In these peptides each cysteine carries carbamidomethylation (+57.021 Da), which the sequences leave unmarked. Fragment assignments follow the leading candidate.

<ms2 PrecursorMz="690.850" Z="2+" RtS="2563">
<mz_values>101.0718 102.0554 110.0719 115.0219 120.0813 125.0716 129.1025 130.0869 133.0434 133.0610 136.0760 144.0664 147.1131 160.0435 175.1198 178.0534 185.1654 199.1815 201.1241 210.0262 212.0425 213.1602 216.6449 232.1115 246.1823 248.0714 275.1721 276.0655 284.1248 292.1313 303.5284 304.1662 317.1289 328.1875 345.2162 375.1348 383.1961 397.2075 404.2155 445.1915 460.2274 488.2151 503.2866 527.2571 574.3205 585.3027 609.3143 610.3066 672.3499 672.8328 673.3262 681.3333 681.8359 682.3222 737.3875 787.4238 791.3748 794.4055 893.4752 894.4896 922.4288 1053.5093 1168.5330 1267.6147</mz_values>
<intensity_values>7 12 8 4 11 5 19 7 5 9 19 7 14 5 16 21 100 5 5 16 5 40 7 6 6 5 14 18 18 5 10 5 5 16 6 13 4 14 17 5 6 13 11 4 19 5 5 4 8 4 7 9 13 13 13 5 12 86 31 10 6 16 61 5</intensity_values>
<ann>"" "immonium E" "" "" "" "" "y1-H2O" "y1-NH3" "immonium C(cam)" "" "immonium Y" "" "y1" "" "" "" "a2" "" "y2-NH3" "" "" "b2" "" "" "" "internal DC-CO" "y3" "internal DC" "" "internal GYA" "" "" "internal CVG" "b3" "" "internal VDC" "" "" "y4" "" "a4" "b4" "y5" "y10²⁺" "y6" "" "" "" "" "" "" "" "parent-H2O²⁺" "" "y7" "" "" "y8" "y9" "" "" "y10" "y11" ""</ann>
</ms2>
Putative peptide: LVDCVGYAVEGAK
Estimated probability: 0.99
PTMs: only the fixed ones; Monoisotopic mass: 1379.6755 Da; Matched intensity: 67%; Bond coverage: 10 of 12; Stretches of unproven order: L1-V2, G11-A12

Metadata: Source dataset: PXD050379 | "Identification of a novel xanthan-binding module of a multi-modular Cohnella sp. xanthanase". organism=Cohnella sp. The sample: strain: 56 VKM B-36720; genome: JAZDQE000000000; material: culture supernatant (secretome); extract: in-gel tryptic digest. Digestion of the proteins employed trypsin. Spectra were recorded on Q Exactive HF using HCD fragmentation.